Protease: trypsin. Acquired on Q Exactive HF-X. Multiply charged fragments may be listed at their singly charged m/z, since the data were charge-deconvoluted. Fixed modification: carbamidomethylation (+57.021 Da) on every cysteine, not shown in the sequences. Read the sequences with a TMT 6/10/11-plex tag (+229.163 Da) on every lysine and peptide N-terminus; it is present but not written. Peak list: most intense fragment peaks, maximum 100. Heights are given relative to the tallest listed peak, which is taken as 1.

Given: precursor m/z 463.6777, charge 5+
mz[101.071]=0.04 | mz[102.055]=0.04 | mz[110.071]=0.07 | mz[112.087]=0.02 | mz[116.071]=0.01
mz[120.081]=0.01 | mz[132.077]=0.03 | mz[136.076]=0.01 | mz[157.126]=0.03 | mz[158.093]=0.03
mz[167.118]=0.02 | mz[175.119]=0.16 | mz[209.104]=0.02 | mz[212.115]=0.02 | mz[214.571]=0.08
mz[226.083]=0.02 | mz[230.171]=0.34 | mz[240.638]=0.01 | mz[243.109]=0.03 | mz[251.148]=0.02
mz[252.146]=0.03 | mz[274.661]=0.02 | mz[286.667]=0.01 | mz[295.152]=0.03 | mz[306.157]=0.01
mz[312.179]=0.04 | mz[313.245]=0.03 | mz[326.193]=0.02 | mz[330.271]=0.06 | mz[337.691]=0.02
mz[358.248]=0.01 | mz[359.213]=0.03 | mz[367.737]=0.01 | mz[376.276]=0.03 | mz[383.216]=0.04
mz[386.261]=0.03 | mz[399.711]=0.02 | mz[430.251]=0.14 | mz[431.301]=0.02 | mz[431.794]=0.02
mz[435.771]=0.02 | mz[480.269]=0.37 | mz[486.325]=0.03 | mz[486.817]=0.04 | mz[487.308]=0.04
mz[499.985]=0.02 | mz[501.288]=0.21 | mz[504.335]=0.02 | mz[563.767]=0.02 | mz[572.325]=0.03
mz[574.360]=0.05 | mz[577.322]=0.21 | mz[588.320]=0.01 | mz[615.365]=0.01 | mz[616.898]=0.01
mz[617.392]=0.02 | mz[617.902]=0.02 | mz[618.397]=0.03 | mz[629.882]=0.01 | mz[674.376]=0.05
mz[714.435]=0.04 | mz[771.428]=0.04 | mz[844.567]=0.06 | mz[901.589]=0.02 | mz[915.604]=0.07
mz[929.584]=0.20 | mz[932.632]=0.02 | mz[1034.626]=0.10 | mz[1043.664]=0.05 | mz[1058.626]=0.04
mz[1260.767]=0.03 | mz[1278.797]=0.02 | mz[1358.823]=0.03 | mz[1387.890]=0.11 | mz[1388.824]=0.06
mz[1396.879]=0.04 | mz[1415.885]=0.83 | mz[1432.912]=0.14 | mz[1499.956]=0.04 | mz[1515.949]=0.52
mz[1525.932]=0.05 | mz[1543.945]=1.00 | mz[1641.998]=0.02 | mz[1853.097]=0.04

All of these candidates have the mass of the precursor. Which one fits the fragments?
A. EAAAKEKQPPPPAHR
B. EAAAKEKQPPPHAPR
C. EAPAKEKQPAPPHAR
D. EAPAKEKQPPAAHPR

The answer is A. In terms of matched b and y ions, the counts are 17 for A, 15 for B, 7 for C and 5 for D.

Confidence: secure
Ion assignments:
101.071: Q immonium
102.055: E immonium
110.071: H immonium
112.087: R-NH3 immonium
158.093: y(1)-NH3
175.119: y(1)
209.104: internal AH
230.171: whole tag
240.638: y(4)(2+)
295.152: y(2)-NH3
306.157: internal PAH
312.179: y(2)
337.691: y(6)(2+)
359.213: b(1)
383.216: y(3)
430.251: b(2)
480.269: y(4)
486.325: internal KQ
487.308: internal KE
501.288: b(3)
572.325: b(4)
577.322: y(5)
615.365: internal EKQ
674.376: y(6)
771.428: y(7)
844.567: internal KEK
901.589: a(5)
915.604: internal AKEK
929.584: b(5)
1058.626: b(6)
1387.890: a(7)
1415.885: b(7)
1515.949: a(8)
1525.932: b(8)-H2O
1543.945: b(8)